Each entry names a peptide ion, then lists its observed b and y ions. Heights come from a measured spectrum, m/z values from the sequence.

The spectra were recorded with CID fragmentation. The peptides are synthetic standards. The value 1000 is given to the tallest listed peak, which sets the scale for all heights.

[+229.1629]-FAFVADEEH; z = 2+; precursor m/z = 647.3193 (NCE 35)
285.119:333 [y2],350.151:26 [y6++],377.239:205 [b1],414.162:359 [y3],448.276:205 [b2],529.189:282 [y4],
595.344:487 [b3],600.226:333 [y5],694.413:564 [b4],699.294:103 [y6],765.450:461 [b5],846.363:744 [y7],
880.477:1000 [b6],917.400:51 [y8],1009.519:590 [b7],1138.562:949 [b8]

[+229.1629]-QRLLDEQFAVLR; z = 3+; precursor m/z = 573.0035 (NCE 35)
175.119:60 [y1],257.669:70 [b2++],288.203:20 [y2],314.211:20 [b3++],358.229:40 [b1],370.753:50 [b4++],
387.271:40 [y3],428.266:1000 [b5++],458.309:120 [y4],492.787:130 [b6++],556.817:130 [b7++],605.377:150 [y5],
630.351:210 [b8++],665.869:750 [b9++],680.391:20 [y11++],715.404:560 [b10++],733.436:160 [y6],740.498:10 [b4],
771.946:190 [b11++],855.525:20 [b5],862.478:460 [y7],977.505:40 [y8],1090.589:10 [y9],1203.673:20 [y10]

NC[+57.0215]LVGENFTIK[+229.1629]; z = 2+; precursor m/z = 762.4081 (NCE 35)
275.081:120 [b2],376.276:600 [y1],388.165:270 [b3],487.233:290 [b4],489.360:300 [y2],519.295:10 [y7++],
544.255:60 [b5],568.829:40 [y8++],590.407:290 [y3],625.371:110 [y9++],673.297:100 [b6],705.387:60 [y10++],
737.476:200 [y4],787.340:50 [b7],851.519:260 [y5],934.409:190 [b8],980.561:140 [y6],1035.456:130 [b9],
1037.583:1000 [y7],1136.651:280 [y8],1148.541:220 [b10],1249.735:80 [y9]

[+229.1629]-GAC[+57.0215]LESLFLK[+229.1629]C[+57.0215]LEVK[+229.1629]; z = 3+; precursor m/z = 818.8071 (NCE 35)
287.192:41 [b1],358.229:61 [b2],359.239:41 [y4++],376.276:408 [y1],475.344:306 [y2],518.259:143 [b3],
604.387:245 [y3],617.883:265 [y6++],631.344:143 [b4],674.425:265 [y7++],717.471:265 [y4],747.960:326 [y8++],
760.386:408 [b5],789.460:612 [b10++],804.502:143 [y9++],847.418:184 [b6],848.018:469 [y10++],869.475:367 [b11++],
877.501:367 [y5],912.539:245 [y11++],926.017:367 [b12++],960.502:184 [b7],969.081:143 [y12++],990.539:1000 [b13++],
1040.073:531 [b14++],1049.096:347 [y13++],1084.615:122 [y14++],1107.571:265 [b8],1220.655:184 [b9],1234.759:102 [y6],
1347.843:61 [y7],1494.912:41 [y8],1824.071:20 [y11]

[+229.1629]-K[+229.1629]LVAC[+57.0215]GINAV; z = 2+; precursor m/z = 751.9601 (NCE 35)
303.166:20 [y3],416.250:10 [y4],515.828:100 [b5++],544.339:280 [b6++],587.428:130 [b1],600.881:380 [b7++],
633.302:30 [y6],657.902:810 [b8++],693.421:1000 [b9++],700.512:60 [b2],704.340:40 [y7],799.581:140 [b3],
870.618:120 [b4],916.492:20 [y9],1030.648:30 [b5],1087.670:40 [b6],1200.754:90 [b7]

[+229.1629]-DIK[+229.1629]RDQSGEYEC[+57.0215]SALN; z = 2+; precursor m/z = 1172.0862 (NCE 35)
345.197:56 [b1],458.281:11 [b2],679.893:22 [b8++],744.415:292 [b9++],815.539:79 [b3],825.946:124 [b10++],
856.351:22 [y7],890.468:371 [b11++],943.449:641 [y14++],970.483:124 [b12++],971.640:56 [b4],985.393:22 [y8],
999.991:371 [y15++],1013.999:225 [b13++],1042.415:146 [y9],1049.517:652 [b14++],1086.667:809 [b5],1106.059:1000 [b15++],
1129.447:45 [y10],1214.726:34 [b6],1257.505:56 [y11],1301.758:67 [b7],1487.822:90 [b9],1528.633:34 [y13],
1779.928:34 [b11],1885.891:22 [y14],1998.975:34 [y15]

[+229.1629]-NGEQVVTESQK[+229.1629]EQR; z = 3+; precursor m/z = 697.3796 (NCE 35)
303.178:247 [y2],344.213:65 [b1],395.243:21 [y4++],401.235:43 [b2],432.220:21 [y3],459.272:11 [y5++],
502.788:419 [y6++],530.277:172 [b3],567.309:32 [y7++],617.833:140 [y8++],658.336:301 [b4],667.367:54 [y9++],
716.901:65 [y10++],757.404:301 [b5],780.931:194 [y11++],789.478:43 [y4],829.959:172 [b11++],845.452:43 [y12++],
856.473:183 [b6],873.963:247 [y13++],894.481:1000 [b12++],917.537:32 [y5],957.520:183 [b7],958.510:559 [b13++],
1004.569:118 [y6],1086.563:129 [b8],1133.611:43 [y7],1173.595:11 [b9],1234.659:97 [y8],1301.653:21 [b10],
1333.727:32 [y9]

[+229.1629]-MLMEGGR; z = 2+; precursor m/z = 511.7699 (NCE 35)
175.119:180 [y1],232.140:10 [y2],289.162:620 [y3],331.668:20 [y6++],361.211:210 [b1],418.204:80 [y4],
474.295:300 [b2],549.245:130 [y5],605.335:300 [b3],662.329:310 [y6],734.378:1000 [b4],791.399:170 [b5],
848.421:260 [b6]